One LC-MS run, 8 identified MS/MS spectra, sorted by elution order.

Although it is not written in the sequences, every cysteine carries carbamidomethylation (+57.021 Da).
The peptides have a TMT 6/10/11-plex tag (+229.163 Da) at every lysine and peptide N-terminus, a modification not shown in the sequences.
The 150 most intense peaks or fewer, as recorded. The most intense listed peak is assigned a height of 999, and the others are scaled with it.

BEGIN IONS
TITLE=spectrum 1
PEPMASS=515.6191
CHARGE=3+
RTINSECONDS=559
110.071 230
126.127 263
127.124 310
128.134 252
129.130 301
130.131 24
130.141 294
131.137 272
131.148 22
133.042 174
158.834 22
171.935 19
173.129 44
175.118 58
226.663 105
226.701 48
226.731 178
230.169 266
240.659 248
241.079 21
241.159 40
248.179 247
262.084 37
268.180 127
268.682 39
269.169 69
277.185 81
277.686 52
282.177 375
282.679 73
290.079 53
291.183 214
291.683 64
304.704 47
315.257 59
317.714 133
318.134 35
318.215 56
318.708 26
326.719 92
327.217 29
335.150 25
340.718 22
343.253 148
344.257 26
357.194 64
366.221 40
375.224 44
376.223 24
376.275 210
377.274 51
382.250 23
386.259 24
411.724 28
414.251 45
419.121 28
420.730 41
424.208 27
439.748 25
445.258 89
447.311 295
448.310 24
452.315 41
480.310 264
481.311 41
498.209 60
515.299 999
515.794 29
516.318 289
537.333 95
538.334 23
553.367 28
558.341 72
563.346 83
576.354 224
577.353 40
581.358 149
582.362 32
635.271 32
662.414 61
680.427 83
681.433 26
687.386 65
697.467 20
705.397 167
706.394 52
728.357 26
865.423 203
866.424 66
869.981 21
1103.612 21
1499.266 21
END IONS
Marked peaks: 376.275: y1 | 447.311: y2 | 576.354: y3 | 705.397: y4 | 865.423: y5 | 343.253: b1 | 480.310: b2 | 240.659: b2 2+ | 581.358: b3 | 291.183: b3 2+ | 680.427: b4 | 340.718: b4 2+ | 420.730: b5 2+ | 558.341: y3-H2O | 687.386: y4-H2O | 424.208: y5-H2O 2+ | 563.346: b3-H2O | 282.177: b3-H2O 2+ | 662.414: b4-H2O | 411.724: b5-H2O 2+ | 315.257: a1 | 452.315: a2 | 553.367: a3 | 262.084: int(CE-CO) | 290.079: int(CE) | 419.121: int(CEE) | 498.209: int(HTVC) | 110.071: Imm-H | 133.042: Imm-C(cam) | 230.169: whole tag | 126.127: reporter ion | 127.124: reporter ion | 128.134: reporter ion | 129.130: reporter ion | 130.131: reporter ion | 130.141: reporter ion | 131.137: reporter ion | 131.148: reporter ion | 241.159: b2 2+ isotope | 282.679: b3-H2O 2+ isotope | 291.683: b3 2+ isotope | 344.257: b1 isotope | 377.274: y1 isotope | 448.310: y2 isotope | 481.311: b2 isotope | 577.353: y3 isotope | 582.362: b3 isotope | 681.433: b4 isotope | 706.394: y4 isotope | 866.424: y5 isotope
Proposed peptide: LHTVCEEAK
Estimated confidence: 0.99
Molecular formula: C61[13C]8H115N15[15N]2O20S | Theoretical neutral mass: 1543.8434 Da | Precursor error: -5.1 ppm | Share of listed intensity explained: 64%

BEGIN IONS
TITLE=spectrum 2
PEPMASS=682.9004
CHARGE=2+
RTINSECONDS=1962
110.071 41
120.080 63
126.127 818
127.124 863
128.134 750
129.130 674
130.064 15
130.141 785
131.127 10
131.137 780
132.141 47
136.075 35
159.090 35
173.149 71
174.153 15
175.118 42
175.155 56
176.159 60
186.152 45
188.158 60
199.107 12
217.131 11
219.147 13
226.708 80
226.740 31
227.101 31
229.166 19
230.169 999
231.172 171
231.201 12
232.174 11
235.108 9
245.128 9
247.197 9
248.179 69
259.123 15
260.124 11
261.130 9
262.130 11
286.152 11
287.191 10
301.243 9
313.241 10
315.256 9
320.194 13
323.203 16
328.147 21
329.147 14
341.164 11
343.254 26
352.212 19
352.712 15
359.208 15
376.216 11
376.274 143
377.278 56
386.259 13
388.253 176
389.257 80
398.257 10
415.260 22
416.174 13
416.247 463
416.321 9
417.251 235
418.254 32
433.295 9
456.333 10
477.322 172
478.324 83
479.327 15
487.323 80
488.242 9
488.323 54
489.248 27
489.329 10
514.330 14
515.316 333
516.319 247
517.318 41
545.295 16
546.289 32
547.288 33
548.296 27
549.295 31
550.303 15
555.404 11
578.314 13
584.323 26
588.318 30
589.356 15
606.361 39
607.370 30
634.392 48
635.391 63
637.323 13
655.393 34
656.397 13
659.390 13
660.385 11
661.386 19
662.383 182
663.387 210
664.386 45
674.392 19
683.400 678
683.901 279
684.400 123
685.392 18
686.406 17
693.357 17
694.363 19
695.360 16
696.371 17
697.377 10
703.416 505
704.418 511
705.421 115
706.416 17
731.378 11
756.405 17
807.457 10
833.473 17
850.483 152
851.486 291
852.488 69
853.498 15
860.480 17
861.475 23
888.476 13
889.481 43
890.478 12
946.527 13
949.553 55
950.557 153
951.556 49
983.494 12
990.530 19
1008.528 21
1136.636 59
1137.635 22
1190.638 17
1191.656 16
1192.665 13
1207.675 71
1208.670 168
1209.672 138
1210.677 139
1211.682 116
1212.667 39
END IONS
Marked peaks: 376.274: y1 | 477.322: y2 | 606.361: y3 | 703.416: y4 | 352.212: y4 2+ | 850.483: y5 | 949.553: y6 | 416.247: b1 | 515.316: b2 | 662.383: b3 | 888.476: b5 | 388.253: a1 | 487.323: a2 | 634.392: a3 | 860.480: a5 | 674.392: parent-NH3 2+ | 328.147: int(PET) | 120.080: Imm-F | 159.090: Imm-W | 230.169: whole tag | 126.127: reporter ion | 127.124: reporter ion | 128.134: reporter ion | 129.130: reporter ion | 130.141: reporter ion | 131.137: reporter ion | 132.141: reporter ion isotope | 231.172: whole tag isotope | 232.174: whole tag 2nd isotope | 352.712: y4 2+ isotope | 377.278: y1 isotope | 389.257: a1 isotope | 417.251: b1 isotope | 418.254: b1 2nd isotope | 478.324: y2 isotope | 479.327: y2 2nd isotope | 488.323: a2 isotope | 489.329: a2 2nd isotope | 607.370: y3 isotope
Proposed peptide: WVFPETK
Estimated confidence: 0.99
Molecular formula: C61[13C]8H103N11[15N]2O15 | Theoretical neutral mass: 1363.7906 Da | Precursor error: -3.2 ppm | Share of listed intensity explained: 62%

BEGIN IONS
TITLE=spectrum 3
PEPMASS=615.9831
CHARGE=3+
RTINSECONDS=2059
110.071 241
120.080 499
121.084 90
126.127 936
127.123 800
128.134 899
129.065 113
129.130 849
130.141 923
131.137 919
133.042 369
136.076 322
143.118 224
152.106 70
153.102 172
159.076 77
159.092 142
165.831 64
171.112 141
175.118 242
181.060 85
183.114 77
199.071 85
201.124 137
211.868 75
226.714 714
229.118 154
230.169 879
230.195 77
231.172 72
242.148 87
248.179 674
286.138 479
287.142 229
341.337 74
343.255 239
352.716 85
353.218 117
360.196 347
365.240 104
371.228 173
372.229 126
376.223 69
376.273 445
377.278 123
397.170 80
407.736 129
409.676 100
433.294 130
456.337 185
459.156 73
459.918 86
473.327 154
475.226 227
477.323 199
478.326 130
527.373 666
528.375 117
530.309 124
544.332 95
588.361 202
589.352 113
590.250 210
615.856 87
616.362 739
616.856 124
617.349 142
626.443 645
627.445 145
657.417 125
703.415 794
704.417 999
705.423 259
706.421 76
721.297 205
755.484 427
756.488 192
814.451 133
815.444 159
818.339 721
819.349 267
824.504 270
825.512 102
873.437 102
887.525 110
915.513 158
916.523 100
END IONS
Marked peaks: 175.118: y1 | 360.196: y3 | 475.226: y4 | 590.250: y5 | 721.297: y6 | 818.339: y7 | 409.676: y7 2+ | 343.255: b1 | 456.337: b2 | 527.373: b3 | 626.443: b4 | 755.484: b5 | 915.513: b6 | 887.525: a6 | 459.156: int(PMDD) | 133.042: Imm-C(cam) | 230.169: whole tag | 126.127: reporter ion | 127.123: reporter ion | 128.134: reporter ion | 129.130: reporter ion | 130.141: reporter ion | 131.137: reporter ion | 231.172: whole tag isotope | 528.375: b3 isotope | 627.445: b4 isotope | 756.488: b5 isotope | 819.349: y7 isotope | 916.523: b6 isotope
Proposed peptide: LIAVECIPMDDQGR
Estimated confidence: 0.99
Molecular formula: C75[13C]4H133N20[15N]O25S2 | Theoretical neutral mass: 1844.9327 Da | Precursor error: -2.9 ppm | Share of listed intensity explained: 50%

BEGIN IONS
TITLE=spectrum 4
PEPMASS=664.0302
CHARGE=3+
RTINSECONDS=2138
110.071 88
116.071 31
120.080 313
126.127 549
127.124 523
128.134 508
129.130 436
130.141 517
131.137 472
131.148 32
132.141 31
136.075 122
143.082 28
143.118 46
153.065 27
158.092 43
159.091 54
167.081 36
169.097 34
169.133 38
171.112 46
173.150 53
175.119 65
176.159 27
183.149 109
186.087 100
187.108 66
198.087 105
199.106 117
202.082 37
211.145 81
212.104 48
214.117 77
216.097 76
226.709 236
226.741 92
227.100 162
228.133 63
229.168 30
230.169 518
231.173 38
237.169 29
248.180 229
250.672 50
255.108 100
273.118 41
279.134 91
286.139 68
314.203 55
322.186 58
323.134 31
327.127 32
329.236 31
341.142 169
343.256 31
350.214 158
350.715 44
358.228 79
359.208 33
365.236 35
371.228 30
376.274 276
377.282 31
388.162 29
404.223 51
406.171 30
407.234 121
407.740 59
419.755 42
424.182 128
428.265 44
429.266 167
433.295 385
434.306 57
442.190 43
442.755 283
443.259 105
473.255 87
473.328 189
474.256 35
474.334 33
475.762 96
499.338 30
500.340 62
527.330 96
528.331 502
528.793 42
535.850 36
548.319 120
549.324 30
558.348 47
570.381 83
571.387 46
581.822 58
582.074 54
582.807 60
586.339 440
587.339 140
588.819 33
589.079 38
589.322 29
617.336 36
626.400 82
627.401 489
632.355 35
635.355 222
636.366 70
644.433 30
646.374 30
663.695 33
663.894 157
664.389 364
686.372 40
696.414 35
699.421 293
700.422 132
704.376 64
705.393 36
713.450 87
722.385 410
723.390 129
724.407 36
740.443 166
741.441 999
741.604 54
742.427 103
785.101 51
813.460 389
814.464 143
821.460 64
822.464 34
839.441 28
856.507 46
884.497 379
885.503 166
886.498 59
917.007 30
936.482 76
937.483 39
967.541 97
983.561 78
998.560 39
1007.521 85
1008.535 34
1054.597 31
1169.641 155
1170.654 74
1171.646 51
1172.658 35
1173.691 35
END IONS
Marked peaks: 376.274: y1 | 433.295: y2 | 548.319: y3 | 635.355: y4 | 722.385: y5 | 821.460: y6 | 936.482: y7 | 1007.521: y8 | 359.208: b1 | 473.255: b2 | 586.339: b3 | 699.421: b4 | 813.460: b5 | 884.497: b6 | 983.561: b7 | 1054.597: b8 | 1169.641: b9 | 617.336: y4-H2O | 704.376: y5-H2O | 558.348: a3 | 856.507: a6 | 286.139: int(VAD) | 230.169: whole tag | 126.127: reporter ion | 127.124: reporter ion | 128.134: reporter ion | 129.130: reporter ion | 130.141: reporter ion | 131.137: reporter ion | 131.148: reporter ion | 132.141: reporter ion isotope | 231.173: whole tag isotope | 377.282: y1 isotope | 434.306: y2 isotope | 474.256: b2 isotope | 549.324: y3 isotope | 587.339: b3 isotope | 636.366: y4 isotope | 700.422: b4 isotope | 723.390: y5 isotope | 814.464: b5 isotope | 822.464: y6 isotope | 885.503: b6 isotope | 886.498: b6 2nd isotope | 937.483: y7 isotope | 1008.535: y8 isotope | 1170.654: b9 isotope | 1171.646: b9 2nd isotope | 1172.658: b9 3rd isotope
Proposed peptide: ENLLNAVADVSSDGK
Estimated confidence: 0.99
Molecular formula: C79[13C]8H146N20[15N]2O30 | Theoretical neutral mass: 1989.0784 Da | Precursor error: -4.8 ppm | Share of listed intensity explained: 48%

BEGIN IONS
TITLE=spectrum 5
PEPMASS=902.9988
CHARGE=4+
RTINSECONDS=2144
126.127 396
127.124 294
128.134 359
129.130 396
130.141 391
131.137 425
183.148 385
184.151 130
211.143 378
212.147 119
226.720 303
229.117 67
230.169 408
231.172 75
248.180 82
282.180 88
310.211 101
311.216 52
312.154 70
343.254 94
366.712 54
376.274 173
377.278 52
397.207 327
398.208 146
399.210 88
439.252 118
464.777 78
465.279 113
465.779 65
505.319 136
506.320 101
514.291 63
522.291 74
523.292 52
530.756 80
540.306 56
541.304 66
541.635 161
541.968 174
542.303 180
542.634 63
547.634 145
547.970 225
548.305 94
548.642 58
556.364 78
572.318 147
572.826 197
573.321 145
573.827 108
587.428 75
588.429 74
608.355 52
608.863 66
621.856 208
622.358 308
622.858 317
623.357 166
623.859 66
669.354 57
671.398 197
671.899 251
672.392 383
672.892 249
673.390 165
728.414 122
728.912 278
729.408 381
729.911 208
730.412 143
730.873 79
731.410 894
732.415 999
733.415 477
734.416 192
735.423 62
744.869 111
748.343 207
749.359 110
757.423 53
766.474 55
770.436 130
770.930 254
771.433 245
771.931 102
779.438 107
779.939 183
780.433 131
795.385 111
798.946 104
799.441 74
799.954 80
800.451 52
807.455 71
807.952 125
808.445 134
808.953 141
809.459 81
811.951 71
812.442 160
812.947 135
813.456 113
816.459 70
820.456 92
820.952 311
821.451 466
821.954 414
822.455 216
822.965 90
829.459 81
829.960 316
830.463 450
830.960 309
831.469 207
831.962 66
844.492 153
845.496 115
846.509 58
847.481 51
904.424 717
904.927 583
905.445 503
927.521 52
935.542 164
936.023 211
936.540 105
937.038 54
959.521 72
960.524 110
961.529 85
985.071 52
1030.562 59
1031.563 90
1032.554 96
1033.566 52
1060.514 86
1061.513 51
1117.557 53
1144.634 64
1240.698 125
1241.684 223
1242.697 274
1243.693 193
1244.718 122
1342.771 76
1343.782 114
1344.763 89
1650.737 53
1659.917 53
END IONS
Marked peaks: 376.274: y1 | 505.319: y2 | 731.410: y4 | 844.492: y5 | 959.521: y6 | 1030.562: y7 | 1240.698: y9 | 757.423: y12 2+ | 587.428: b1 | 464.777: b4 2+ | 572.318: b6 2+ | 1242.697: b7 | 621.856: b7 2+ | 671.398: b8 2+ | 728.414: b9 2+ | 829.459: b11 2+ | 770.436: b10-NH3 2+ | 820.456: b11-H2O 2+ | 820.952: b11-NH3 2+ | 282.180: int(PIA) | 310.211: int(PLV) | 397.207: int(PIAD) | 439.252: int(PLVE) | 540.306: int(PLVET) | 230.169: whole tag | 126.127: reporter ion | 127.124: reporter ion | 128.134: reporter ion | 129.130: reporter ion | 130.141: reporter ion | 131.137: reporter ion | 231.172: whole tag isotope | 377.278: y1 isotope | 398.208: int(PIAD) isotope | 572.826: b6 2+ isotope | 573.321: b6 2+ 2nd isotope | 573.827: b6 2+ 3rd isotope | 622.358: b7 2+ isotope | 622.858: b7 2+ 2nd isotope | 623.357: b7 2+ 3rd isotope | 671.899: b8 2+ isotope | 672.392: b8 2+ 2nd isotope | 672.892: b8 2+ 3rd isotope | 821.451: b11-NH3 2+ isotope | 821.954: b11-NH3 2+ 2nd isotope | 822.455: b11-NH3 2+ 3rd isotope | 845.496: y5 isotope | 846.509: y5 2nd isotope | 1243.693: b7 isotope
Proposed peptide: KPEDSQVVNTTPLVETATPIADIPEEK
Estimated confidence: 0.98
Molecular formula: C151[13C]12H269N34[15N]3O53 | Theoretical neutral mass: 3607.9805 Da | Precursor error: -4.0 ppm | Share of listed intensity explained: 41%

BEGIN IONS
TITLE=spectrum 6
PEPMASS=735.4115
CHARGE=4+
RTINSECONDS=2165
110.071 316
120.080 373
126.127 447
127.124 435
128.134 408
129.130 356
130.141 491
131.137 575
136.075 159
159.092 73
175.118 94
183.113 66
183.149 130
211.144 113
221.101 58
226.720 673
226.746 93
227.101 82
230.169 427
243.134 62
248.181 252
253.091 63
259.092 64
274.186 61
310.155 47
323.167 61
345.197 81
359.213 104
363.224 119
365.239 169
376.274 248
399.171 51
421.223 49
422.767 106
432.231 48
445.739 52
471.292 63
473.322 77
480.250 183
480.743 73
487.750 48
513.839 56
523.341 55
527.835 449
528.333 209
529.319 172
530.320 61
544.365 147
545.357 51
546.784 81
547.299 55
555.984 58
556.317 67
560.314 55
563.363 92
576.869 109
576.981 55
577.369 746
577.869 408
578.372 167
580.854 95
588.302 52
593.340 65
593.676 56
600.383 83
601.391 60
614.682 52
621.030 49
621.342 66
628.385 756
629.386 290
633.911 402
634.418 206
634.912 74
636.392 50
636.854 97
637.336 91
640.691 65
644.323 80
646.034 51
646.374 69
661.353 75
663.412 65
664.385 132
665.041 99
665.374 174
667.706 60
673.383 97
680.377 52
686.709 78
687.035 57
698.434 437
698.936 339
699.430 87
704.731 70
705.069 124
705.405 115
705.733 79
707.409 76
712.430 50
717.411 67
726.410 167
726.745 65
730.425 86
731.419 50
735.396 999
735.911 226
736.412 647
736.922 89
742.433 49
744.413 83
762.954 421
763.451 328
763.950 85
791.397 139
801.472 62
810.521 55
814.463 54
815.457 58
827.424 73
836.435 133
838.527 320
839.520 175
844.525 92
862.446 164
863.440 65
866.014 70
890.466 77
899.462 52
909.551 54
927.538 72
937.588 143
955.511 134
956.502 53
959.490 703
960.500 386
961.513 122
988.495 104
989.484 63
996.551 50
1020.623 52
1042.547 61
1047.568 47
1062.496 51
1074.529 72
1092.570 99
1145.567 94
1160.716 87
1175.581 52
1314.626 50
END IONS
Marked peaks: 175.118: y1 | 274.186: y2 | 637.336: y5 | 862.446: y7 | 959.490: y8 | 480.250: y8 2+ | 1074.529: y9 | 844.525: b4 | 422.767: b4 2+ | 471.292: b5 2+ | 527.835: b6 2+ | 577.369: b7 2+ | 633.911: b8 2+ | 698.434: b9 2+ | 762.954: b10 2+ | 323.167: int(PPQ) | 136.075: Imm-Y | 230.169: whole tag | 126.127: reporter ion | 127.124: reporter ion | 128.134: reporter ion | 129.130: reporter ion | 130.141: reporter ion | 131.137: reporter ion | 528.333: b6 2+ isotope | 577.869: b7 2+ isotope | 578.372: b7 2+ 2nd isotope | 634.418: b8 2+ isotope | 634.912: b8 2+ 2nd isotope | 698.936: b9 2+ isotope | 699.430: b9 2+ 2nd isotope | 763.451: b10 2+ isotope | 763.950: b10 2+ 2nd isotope | 863.440: y7 isotope | 960.500: y8 isotope | 961.513: y8 2nd isotope
Proposed peptide: KAGEPLVIEEIQVDPPQAYEVR
Estimated confidence: 0.99
Molecular formula: C127[13C]8H218N30[15N]2O40 | Theoretical neutral mass: 2937.6217 Da | Precursor error: -1.6 ppm | Share of listed intensity explained: 43%

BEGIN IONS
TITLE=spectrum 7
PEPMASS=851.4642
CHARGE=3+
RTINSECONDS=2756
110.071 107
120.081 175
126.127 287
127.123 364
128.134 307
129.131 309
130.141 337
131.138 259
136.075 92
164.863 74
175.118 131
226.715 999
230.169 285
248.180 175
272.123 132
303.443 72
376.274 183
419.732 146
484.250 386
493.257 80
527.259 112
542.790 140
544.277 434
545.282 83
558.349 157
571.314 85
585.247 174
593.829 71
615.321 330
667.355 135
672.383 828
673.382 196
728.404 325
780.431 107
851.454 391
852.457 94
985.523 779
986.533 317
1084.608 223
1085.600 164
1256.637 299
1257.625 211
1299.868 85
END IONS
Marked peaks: 175.118: y1 | 544.277: y5 | 615.321: y6 | 728.404: y7 | 493.257: y10 2+ | 542.790: y11 2+ | 558.349: b3 | 672.383: b4 | 985.523: b7 | 1084.608: b8 | 1256.637: b10 | 527.259: y5-NH3 | 272.123: int(VGD) | 585.247: int(PSEVGD) | 230.169: whole tag | 126.127: reporter ion | 127.123: reporter ion | 128.134: reporter ion | 129.131: reporter ion | 130.141: reporter ion | 131.138: reporter ion | 545.282: y5 isotope | 673.382: b4 isotope | 986.533: b7 isotope | 1085.600: b8 isotope | 1257.625: b10 isotope
Proposed peptide: TNLNPSEVGDIVVGTVLAPGSQR
Estimated confidence: 0.99
Molecular formula: C107[13C]4H187N30[15N]O37 | Theoretical neutral mass: 2551.3809 Da | Precursor error: -4.0 ppm | Share of listed intensity explained: 68% | Species: Arabidopsis thaliana

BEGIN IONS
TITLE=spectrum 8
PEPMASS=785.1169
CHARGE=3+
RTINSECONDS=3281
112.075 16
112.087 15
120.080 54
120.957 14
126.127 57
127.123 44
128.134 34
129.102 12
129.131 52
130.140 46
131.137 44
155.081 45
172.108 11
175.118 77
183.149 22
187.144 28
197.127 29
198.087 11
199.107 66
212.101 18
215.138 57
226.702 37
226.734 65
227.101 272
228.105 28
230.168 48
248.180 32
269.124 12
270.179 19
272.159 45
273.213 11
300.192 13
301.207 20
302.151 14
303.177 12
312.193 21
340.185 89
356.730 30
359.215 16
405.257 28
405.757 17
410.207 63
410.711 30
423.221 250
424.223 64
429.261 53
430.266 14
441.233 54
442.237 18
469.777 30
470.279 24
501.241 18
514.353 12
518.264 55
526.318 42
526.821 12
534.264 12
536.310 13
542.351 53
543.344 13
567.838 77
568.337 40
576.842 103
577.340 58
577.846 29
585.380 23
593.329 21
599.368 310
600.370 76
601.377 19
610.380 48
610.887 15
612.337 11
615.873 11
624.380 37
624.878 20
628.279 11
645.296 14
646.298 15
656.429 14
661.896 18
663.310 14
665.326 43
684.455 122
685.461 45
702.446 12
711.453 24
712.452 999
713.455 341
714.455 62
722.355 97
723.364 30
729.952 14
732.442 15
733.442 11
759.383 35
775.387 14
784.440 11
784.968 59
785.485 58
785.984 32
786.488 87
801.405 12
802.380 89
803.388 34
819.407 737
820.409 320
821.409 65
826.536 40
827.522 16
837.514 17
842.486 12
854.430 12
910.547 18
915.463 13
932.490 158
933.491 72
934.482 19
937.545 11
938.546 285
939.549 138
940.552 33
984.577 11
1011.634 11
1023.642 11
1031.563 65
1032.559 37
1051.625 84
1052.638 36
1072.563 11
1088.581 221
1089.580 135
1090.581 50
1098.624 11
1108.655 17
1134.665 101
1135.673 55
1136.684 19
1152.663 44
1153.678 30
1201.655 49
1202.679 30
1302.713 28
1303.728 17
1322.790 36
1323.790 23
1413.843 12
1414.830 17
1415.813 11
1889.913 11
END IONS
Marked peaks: 175.118: y1 | 303.177: y2 | 518.264: y5 | 665.326: y6 | 722.355: y7 | 819.407: y8 | 410.207: y8 2+ | 932.490: y9 | 1031.563: y10 | 1088.581: y11 | 1201.655: y12 | 1302.713: y13 | 1415.813: y14 | 301.207: b1 | 429.261: b2 | 542.351: b3 | 599.368: b4 | 712.452: b5 | 938.546: b7 | 1051.625: b8 | 1152.663: b9 | 1322.790: b11 | 501.241: y5-NH3 | 801.405: y8-H2O | 802.380: y8-NH3 | 915.463: y9-NH3 | 1134.665: b9-H2O | 273.213: a1 | 514.353: a3 | 684.455: a5 | 910.547: a7 | 1023.642: a8 | 155.081: int(PG) | 187.144: int(LT-CO) | 197.127: int(LT-H2O) | 199.107: int(PE-CO) | 215.138: int(LT) | 227.101: int(PE) | 270.179: int(LGV) | 272.159: int(TLG) | 302.151: int(PGF) | 340.185: int(LPE) | 441.233: int(PELT) | 112.087: Imm-R-NH3 | 120.080: Imm-F | 230.168: whole tag | 126.127: reporter ion | 127.123: reporter ion | 128.134: reporter ion | 129.131: reporter ion | 130.140: reporter ion | 131.137: reporter ion | 228.105: int(PE) isotope | 410.711: y8 2+ isotope | 430.266: b2 isotope | 442.237: int(PELT) isotope | 600.370: b4 isotope | 601.377: b4 2nd isotope | 685.461: a5 isotope | 713.455: b5 isotope | 714.455: b5 2nd isotope | 723.364: y7 isotope | 803.388: y8-NH3 isotope | 820.409: y8 isotope | 821.409: y8 2nd isotope | 933.491: y9 isotope | 934.482: y9 2nd isotope | 939.549: b7 isotope | 940.552: b7 2nd isotope | 1032.559: y10 isotope | 1052.638: b8 isotope | 1089.580: y11 isotope | 1090.581: y11 2nd isotope | 1135.673: b9-H2O isotope | 1136.684: b9-H2O 2nd isotope | 1153.678: b9 isotope | 1303.728: y13 isotope | 1323.790: b11 isotope
Proposed peptide: AQLGLPELTLGVIPGFGGTQR
Estimated confidence: 0.99
Molecular formula: C104[13C]4H178N27[15N]O30 | Theoretical neutral mass: 2352.3368 Da | Precursor error: -3.4 ppm | Share of listed intensity explained: 77%

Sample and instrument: Organism: Arabidopsis thaliana. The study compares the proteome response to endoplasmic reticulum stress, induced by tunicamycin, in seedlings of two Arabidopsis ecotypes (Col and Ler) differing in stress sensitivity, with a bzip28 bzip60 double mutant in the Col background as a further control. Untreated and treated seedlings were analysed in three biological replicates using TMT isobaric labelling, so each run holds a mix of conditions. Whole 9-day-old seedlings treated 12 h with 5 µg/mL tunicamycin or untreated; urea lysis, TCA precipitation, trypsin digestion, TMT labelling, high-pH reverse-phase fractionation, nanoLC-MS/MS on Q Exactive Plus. Recorded for this sample: material: whole seedlings. Proteins were digested with trypsin. Fragmented by HCD.